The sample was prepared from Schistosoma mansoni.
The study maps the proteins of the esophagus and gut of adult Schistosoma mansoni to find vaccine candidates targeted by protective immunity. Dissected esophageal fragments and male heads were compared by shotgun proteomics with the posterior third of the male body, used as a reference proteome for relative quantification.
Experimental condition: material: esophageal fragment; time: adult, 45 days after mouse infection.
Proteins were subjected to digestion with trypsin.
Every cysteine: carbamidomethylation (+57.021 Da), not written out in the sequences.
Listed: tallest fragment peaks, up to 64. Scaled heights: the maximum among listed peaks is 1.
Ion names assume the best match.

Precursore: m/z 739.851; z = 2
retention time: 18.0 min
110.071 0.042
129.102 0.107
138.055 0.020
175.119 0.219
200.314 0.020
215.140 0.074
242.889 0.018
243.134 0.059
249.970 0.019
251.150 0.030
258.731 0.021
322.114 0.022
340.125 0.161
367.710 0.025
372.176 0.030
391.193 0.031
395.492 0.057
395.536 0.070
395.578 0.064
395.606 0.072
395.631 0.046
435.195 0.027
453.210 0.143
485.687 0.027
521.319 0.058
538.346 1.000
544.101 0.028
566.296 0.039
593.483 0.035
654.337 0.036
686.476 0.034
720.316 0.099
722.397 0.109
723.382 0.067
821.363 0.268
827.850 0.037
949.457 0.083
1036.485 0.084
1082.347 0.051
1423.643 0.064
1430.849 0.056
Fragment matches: 175.12: y1 +R, 391.19: y3 +SE, 720.32: y6 +AEE, 821.36: y7 +T, 949.46: y8 +K, 1036.49: y9 +S, 243.13: b2 +LE, 372.18: b3 +E, 215.14: a2
Proposed peptide: LEEASKTAEESER (confident)
Mods: none; Formula: C59H99N17O27; Calculated monoisotopic mass: 1477.6896 Da; Bonds covered: 8 of 12; Order not shown by the fragments: L1-E2, A8-E10, S11-E12